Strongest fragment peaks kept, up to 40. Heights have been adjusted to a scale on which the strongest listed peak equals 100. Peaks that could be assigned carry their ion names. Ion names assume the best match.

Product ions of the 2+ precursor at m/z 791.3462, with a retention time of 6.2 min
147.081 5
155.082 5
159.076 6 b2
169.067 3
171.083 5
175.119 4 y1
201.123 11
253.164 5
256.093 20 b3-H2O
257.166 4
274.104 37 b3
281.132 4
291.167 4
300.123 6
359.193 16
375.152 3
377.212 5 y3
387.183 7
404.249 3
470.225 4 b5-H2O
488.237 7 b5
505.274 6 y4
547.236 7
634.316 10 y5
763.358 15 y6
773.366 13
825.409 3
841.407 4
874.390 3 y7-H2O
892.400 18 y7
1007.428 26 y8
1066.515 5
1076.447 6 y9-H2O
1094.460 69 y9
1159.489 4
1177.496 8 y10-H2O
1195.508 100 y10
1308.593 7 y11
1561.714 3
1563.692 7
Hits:
  ASDITSDEEEQTTR: 99%
Modified residues: none | Mass error: -1.5 ppm | Explained intensity: 73% | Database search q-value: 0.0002 | Stretches of unproven order: A1-S2

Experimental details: The protease used was trypsin.